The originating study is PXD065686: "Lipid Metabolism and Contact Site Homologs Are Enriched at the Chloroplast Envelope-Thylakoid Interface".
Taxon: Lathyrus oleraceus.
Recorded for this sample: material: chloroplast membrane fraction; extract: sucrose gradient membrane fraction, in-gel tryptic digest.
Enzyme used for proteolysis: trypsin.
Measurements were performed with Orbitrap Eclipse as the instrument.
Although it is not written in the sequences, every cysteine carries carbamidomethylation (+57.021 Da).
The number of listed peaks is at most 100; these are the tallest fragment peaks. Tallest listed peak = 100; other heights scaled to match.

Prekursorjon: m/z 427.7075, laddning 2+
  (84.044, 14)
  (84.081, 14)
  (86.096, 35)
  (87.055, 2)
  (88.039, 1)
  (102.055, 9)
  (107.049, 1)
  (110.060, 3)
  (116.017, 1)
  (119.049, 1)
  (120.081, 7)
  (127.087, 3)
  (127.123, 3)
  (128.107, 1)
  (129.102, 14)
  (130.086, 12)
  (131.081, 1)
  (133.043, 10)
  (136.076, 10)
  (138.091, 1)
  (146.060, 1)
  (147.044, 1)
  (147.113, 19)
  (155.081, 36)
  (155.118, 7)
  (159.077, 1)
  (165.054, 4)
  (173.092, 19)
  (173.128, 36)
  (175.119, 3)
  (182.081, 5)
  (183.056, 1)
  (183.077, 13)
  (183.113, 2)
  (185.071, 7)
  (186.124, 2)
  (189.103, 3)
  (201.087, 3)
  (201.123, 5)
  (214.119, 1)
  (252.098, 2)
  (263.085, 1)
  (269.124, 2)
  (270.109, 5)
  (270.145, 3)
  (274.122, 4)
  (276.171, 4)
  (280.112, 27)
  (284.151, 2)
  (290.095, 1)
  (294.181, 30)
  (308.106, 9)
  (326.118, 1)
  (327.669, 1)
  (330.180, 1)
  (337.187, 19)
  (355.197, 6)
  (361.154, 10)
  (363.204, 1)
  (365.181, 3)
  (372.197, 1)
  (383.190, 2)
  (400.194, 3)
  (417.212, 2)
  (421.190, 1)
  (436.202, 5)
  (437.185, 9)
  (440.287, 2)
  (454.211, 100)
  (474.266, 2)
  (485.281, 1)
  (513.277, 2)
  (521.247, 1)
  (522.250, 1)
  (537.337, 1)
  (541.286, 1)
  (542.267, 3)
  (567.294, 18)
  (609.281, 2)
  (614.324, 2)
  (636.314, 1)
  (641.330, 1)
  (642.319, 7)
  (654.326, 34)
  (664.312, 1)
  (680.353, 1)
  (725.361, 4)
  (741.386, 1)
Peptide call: EASICFK 0.99
Mods: only the fixed ones | Molecular formula: C37H59N9O12S | Precursor mass error: +0.1 ppm | Bonds covered: 6 of 6 | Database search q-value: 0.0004 | Protein match: DNA-directed RNA polymerase subunit alpha (rpoA, P13911) | Location: 105-111 | Protein's organism: Pisum sativum | Observed mass: 853.400 Da | Residues whose order the peaks leave open: none
What each peak is: 84.044 [imm. E-18], 84.081 [imm. K-17], 86.096 [imm. L/I], 102.055 [a1], 120.081 [imm. F], 129.102 [y1-18], 130.086 [y1-17], 131.081 [AS-28 internal], 133.043 [imm. C(cam)], 147.113 [y1], 159.077 [AS internal], 173.092 [a2], 173.128 [SI-28 internal], 183.077 [b2-18], 183.113 [SI-18 internal], 201.087 [b2], 201.123 [SI internal], 270.109 [b3-18], 274.122 [IC internal], 276.171 [y2-18], 280.112 [CF-28 internal], 284.151 [y4^2], 294.181 [y2], 308.106 [CF internal], 327.669 [y5^2], 361.154 [SIC internal], 383.190 [b4-18], 421.190 [ICF internal], 436.202 [y3-18], 437.185 [y3-17], 454.211 [y3], 567.294 [y4], 636.314 [y5-18], 654.326 [y5], 725.361 [y6]